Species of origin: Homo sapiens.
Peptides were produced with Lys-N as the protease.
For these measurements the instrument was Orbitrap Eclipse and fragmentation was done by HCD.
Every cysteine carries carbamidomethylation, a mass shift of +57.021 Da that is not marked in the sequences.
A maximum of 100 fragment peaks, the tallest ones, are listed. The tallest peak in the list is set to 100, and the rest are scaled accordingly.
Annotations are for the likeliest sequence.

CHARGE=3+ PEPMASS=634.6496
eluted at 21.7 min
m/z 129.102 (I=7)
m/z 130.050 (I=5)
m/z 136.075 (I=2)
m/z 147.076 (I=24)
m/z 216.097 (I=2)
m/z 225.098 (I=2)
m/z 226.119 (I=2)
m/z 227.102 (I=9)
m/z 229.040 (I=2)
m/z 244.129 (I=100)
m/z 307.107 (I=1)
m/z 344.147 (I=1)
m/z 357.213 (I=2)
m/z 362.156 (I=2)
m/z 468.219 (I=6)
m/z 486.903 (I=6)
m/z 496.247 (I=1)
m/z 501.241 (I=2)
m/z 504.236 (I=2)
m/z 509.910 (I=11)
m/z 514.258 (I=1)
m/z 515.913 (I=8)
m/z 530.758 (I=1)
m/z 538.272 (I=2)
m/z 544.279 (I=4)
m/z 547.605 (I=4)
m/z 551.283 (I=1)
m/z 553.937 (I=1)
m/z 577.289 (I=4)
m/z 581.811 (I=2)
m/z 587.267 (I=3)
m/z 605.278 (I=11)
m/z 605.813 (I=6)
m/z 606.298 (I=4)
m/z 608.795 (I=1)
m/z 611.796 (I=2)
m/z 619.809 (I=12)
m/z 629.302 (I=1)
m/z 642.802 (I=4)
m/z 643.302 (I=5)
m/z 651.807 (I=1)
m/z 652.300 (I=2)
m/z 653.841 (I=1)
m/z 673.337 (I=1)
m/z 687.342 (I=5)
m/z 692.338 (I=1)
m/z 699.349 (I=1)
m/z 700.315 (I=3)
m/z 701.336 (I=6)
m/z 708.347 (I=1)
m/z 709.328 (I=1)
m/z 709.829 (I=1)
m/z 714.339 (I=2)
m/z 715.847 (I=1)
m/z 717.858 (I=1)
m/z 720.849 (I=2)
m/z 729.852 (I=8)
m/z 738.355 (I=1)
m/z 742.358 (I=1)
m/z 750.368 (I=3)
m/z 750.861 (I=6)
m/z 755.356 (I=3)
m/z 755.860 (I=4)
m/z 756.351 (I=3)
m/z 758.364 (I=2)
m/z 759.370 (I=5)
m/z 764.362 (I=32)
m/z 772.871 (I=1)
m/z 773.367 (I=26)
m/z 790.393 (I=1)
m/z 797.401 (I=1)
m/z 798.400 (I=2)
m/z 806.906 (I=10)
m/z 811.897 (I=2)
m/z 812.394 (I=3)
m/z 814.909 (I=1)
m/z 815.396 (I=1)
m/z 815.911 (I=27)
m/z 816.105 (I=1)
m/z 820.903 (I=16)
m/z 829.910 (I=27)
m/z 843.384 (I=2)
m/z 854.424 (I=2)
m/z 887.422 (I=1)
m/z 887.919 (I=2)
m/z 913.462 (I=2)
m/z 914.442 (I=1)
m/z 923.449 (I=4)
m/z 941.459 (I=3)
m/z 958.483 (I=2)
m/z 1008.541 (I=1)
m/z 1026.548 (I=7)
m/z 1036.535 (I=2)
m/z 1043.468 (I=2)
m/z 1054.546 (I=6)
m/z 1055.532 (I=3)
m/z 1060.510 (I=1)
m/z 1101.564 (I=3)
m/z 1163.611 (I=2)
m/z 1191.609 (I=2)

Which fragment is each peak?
{"y1-NH3": 130.050, "Imm-Y": 136.075, "y1": 147.076, "int(SH)": 225.098, "b2-H2O": 226.119, "b2-NH3": 227.102, "b2": 244.129, "int(SHH-H2O)": 344.147, "y3": 357.213, "int(SHH)": 362.156, "b4": 468.219, "b10++": 551.283, "b5-H2O": 587.267, "b5": 605.278, "b11++": 619.809, "b12-H2O++": 692.338, "b12++": 701.336, "y13++": 717.858, "b13-H2O++": 720.849, "b13++": 729.852, "b7-H2O": 755.356, "b14-H2O++": 764.362, "b7": 773.367, "b15-H2O++": 820.903, "b15++": 829.910, "y16++": 887.422, "y16++ 13C": 887.919}

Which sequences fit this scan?
KDSHHPARTAHYGSLPQ [99%]

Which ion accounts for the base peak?
For m/z 244.129, the assignment is b2: the first 2 residues (KD), charge 1+.